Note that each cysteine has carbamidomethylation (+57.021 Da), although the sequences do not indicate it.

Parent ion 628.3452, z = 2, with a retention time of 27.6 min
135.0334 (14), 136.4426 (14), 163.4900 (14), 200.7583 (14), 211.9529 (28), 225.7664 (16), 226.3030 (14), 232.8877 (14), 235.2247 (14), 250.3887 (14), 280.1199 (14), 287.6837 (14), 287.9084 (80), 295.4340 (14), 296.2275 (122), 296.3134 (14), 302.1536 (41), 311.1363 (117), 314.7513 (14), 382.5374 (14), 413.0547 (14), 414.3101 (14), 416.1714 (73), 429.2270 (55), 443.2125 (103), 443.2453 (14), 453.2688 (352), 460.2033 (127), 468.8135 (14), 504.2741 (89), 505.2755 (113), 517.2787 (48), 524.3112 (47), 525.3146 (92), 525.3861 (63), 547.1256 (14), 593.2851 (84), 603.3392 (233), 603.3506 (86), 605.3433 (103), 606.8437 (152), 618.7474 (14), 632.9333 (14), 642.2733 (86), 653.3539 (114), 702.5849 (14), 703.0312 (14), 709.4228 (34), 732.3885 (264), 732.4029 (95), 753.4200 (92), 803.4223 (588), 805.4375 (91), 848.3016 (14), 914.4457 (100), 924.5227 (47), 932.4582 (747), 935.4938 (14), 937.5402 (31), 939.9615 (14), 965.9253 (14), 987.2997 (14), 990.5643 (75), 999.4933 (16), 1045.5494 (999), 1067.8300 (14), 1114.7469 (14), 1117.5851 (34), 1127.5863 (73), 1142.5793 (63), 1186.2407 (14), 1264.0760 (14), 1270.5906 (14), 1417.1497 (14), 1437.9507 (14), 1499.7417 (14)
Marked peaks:
* 296.2275 = a3
* 443.2125 = int LEAE
* 453.2688 = b4
* 504.2741 = y4
* 524.3112 = b5
* 603.3506 = y5
* 653.3539 = b6
* 732.3885 = y6
* 803.4223 = y7
* 914.4457 = y8-H2O
* 932.4582 = y8
* 1045.5494 = y9
Proposed sequence: (+26)-LALEAEVSELR [90%]
Modifications: an acetaldehyde adduct on the N-terminus
Calculated mass: 1254.6820 Da
Backbone bonds with an ion: 6 of 10
Protein's organism: Homo sapiens
Residues the ladder does not order: L1-A2, S8-R11

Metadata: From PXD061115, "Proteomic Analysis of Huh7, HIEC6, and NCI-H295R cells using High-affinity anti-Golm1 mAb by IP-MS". Source species: Homo sapiens. The sample: strain: NCI-H295R; treatment: control IgG pull-down; extract: immunoprecipitation. The digesting enzyme was trypsin. Tandem mass spectra were obtained on Bruker Daltonics timsTOF series.